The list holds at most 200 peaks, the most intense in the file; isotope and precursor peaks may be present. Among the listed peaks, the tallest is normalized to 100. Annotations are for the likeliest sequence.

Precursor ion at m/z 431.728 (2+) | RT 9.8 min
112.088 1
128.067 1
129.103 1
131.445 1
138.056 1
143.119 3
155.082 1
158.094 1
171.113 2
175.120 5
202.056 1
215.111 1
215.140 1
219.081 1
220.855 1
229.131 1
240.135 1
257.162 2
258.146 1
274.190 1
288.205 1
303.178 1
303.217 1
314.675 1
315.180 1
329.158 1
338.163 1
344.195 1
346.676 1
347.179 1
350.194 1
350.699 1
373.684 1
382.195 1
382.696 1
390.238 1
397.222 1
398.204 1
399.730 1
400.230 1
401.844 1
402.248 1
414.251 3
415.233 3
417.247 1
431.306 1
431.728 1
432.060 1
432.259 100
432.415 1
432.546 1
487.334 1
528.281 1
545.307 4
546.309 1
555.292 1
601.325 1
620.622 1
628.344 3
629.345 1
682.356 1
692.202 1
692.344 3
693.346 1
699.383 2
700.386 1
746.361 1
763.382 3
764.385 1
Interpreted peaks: {"175.120": "y1 +R", "288.205": "y2 +L", "417.247": "y3 +E", "545.307": "y4 +Q", "692.344": "y5 +M[Oxidation]", "346.676": "y5^2", "763.382": "y6 +A", "382.195": "y6^2", "171.113": "b2 +VA", "158.094": "y1-17", "528.281": "y4-17", "628.344": "y5-64", "314.675": "y5-64^2", "338.163": "y5-17^2", "699.383": "y6-64", "746.361": "y6-17", "350.194": "y6-64^2", "373.684": "y6-17^2", "143.119": "a2", "399.730": "prec-64^2", "431.728": "prec^2", "219.081": "int. AM[Oxidation]", "112.088": "imm R-17", "315.180": "y5-64^2 M+1", "347.179": "y5^2 M+1", "350.699": "y6-64^2 M+1", "382.696": "y6^2 M+1", "400.230": "prec-64^2 M+1", "546.309": "y4 M+1", "629.345": "y5-64 M+1", "693.346": "y5 M+1", "700.386": "y6-64 M+1", "764.385": "y6 M+1"}
Suggested sequence: VAM[Oxidation]QELR
Conf.: firm
PTMs: oxidation on M3
Intensity explained: 26%
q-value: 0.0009
Source protein: ATP synthase subunit b (atpF, A0A4P6HP38)
Position in protein: 147-153
Measured neutral mass: 861.441 Da
Order not shown by the fragments: none

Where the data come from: Cleavage enzyme: trypsin. For these measurements the instrument was Orbitrap Exploris 480 and fragmentation was done by HCD.